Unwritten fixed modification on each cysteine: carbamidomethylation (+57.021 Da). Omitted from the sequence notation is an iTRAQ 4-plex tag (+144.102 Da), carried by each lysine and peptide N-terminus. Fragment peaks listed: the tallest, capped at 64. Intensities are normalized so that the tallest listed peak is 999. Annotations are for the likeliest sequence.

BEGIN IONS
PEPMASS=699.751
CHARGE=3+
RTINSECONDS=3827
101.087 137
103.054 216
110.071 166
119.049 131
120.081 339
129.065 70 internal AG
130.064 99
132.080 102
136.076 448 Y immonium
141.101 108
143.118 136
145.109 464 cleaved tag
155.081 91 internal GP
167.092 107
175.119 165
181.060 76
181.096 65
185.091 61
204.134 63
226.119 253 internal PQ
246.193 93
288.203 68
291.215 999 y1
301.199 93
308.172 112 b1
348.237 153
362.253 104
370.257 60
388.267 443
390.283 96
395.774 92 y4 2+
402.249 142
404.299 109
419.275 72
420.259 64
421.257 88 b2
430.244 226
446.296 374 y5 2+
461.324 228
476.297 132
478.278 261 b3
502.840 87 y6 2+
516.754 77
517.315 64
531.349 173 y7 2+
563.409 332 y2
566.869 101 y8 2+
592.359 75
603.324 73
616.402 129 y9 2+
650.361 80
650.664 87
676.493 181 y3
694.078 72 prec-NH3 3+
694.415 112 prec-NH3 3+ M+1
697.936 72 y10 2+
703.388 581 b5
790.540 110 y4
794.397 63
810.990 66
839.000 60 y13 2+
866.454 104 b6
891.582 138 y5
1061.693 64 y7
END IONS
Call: YLGPQYVAGITNLKK (confident)
Elemental formula: C90[13C]9H161N22[15N]3O24; Monoisotopic mass: 2096.2359 Da; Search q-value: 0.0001; Observed mass: 2096.231 Da

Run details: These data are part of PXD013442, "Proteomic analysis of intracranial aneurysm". The origin of the sample is Homo sapiens. Experimental condition: material: brain vessel tissue; groups in itraq mix: control and three intracranial aneurysm subgroups (pooled). The protein sample was treated with trypsin for digestion. Recorded with HCD fragmentation (instrument: LTQ Orbitrap).